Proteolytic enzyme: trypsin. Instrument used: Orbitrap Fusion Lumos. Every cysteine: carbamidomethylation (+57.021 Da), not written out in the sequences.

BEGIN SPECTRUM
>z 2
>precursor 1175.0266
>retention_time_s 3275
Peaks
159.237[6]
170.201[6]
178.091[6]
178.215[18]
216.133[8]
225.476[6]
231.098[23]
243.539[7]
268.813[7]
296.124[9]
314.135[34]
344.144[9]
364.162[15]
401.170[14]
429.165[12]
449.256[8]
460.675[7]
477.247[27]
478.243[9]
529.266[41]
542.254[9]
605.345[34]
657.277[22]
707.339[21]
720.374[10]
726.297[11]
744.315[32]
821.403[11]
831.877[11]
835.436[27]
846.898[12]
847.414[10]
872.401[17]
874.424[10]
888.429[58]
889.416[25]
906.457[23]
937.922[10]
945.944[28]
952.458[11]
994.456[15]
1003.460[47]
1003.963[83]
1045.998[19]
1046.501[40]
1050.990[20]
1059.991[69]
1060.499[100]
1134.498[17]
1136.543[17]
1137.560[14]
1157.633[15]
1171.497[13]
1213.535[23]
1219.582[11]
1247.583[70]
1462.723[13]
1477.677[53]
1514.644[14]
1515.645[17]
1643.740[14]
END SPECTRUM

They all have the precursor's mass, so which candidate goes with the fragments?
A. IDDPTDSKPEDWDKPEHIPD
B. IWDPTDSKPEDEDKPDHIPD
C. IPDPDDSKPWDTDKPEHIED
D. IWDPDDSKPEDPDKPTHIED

Result: A, IDDPTDSKPEDWDKPEHIPD. b and y ion matches: 15 for A, 4 for B, 0 for C and 0 for D.

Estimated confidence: very strong, 99%
Ions assigned:
* 231.098 = y2
* 707.339 = y6
* 835.436 = y7
* 1136.543 = y9
* 1477.677 = y12
* 846.898 = y14++
* 344.144 = b3
* 542.254 = b5
* 657.277 = b6
* 744.315 = b7
* 872.401 = b8
* 1213.535 = b11
* 1514.644 = b13
* 1003.460 = b17++
* 1059.991 = b18++
* 945.944 = y16-H2O++
* 726.297 = b7-H2O
* 994.456 = b17-H2O++
* 1050.990 = b18-H2O++
* 296.124 = internal-DPT-H2O
* 314.135 = internal-DPT
* 364.162 = internal-PEH
* 401.170 = internal-PTDS
* 429.165 = internal-DDPT
* 477.247 = internal-PEHI
* 529.266 = internal-PTDSK
* 1003.963 = b17++ 13C
* 1060.499 = b18++ 13C
* 1515.645 = b13 13C